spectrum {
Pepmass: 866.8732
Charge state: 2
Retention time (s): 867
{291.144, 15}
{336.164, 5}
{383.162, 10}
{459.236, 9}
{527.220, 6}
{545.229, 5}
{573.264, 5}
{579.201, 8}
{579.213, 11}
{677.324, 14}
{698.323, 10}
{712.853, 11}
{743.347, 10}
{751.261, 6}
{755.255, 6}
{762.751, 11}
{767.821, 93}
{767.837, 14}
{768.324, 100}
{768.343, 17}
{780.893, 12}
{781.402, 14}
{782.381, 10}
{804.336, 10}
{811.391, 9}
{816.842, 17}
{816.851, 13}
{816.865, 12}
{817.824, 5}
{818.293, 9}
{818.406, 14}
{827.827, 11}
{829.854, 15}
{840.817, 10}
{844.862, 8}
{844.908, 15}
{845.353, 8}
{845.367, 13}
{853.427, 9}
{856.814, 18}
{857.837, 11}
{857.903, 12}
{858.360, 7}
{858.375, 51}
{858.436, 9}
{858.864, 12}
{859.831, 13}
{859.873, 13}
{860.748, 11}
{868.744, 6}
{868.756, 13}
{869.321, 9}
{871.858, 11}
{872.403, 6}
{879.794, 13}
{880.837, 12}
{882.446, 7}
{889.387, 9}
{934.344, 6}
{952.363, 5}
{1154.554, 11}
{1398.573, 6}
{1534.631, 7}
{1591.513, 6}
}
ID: TPHY[Phospho]GSQTPLHDGSR 90%
Mods: phosphorylation on Y4
Molecular formula: C70H106N23O27P
Precursor mass error: -2.7 ppm
Intensity explained: 32%
Cleavages seen: 5 of 14
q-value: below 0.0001
Protein match: Transcription elongation factor SPT5 (SUPT5H, O00267)
Residues: 799-813
Order not fixed by the main ion series: T1-P2, G5-Q7, P9-R15
Ion assignments:
b3 336.164
b4 579.201
y13++ 767.821
y13++ isotope 768.324
y7 781.402
prec-NH3++ 858.360
prec-NH3++ isotope 858.864
y8 882.446
b8-H2O 934.344
b8 952.363
y11 1154.554
y13 1534.631

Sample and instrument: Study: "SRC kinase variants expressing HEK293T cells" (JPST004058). The sample is from Homo sapiens. Sample details: strain: HEK293T; material: cell lysate; extract: TiO2 phosphopeptide enrichment. Peptides were produced with trypsin as the protease.